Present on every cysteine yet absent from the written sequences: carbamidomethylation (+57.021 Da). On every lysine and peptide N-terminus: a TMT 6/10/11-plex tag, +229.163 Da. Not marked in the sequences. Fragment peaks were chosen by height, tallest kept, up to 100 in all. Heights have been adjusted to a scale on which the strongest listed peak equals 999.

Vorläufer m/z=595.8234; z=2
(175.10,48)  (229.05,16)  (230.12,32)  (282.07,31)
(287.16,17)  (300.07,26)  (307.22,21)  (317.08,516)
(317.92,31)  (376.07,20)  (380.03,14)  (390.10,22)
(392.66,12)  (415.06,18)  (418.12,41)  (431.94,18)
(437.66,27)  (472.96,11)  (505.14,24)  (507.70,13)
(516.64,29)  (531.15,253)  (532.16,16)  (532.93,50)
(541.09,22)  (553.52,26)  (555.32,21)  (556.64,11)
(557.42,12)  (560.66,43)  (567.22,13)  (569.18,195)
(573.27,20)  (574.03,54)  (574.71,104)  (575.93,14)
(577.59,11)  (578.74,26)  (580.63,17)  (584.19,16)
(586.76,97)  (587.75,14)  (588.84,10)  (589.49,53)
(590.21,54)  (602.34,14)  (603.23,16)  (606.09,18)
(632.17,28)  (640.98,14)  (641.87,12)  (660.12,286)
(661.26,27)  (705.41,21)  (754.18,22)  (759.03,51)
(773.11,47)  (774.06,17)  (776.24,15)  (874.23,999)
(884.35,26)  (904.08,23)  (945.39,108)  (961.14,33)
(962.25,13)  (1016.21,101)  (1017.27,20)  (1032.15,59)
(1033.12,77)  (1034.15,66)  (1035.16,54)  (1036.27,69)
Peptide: GMIEVDAAR (99%)
Theoretical neutral mass: 1189.6328 Da
Error: -0.5 ppm
Explained intensity: 60%
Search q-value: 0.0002
Protein: Serine/threonine-protein kinase BRSK2 (Brsk2, Q69Z98)
Location: 250-258
Protein's organism: Mus musculus
Residues the ladder does not order: G1-M2, I3-D6
Explained peaks:
175.10 → y1
300.07 → y3-NH3
317.08 → y3
390.10 → a2
418.12 → b2
531.15 → b3 or y5
586.76 → parent-H2O++
632.17 → a4
660.12 → y6 or b4
773.11 → y7
774.06 → y7 isotope
874.23 → b6
945.39 → b7
1016.21 → b8
1017.27 → b8 isotope

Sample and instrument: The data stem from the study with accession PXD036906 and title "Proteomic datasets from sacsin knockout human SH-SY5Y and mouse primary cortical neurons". The biological material was derived from Mus musculus. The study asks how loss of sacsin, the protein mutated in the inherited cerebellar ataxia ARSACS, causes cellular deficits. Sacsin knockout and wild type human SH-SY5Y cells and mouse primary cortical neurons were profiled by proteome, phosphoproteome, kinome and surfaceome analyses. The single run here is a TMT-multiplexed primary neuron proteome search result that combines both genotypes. Digestion of the proteins employed trypsin. The spectra were recorded with CID fragmentation. Fragment tolerance: 0.5 m/z.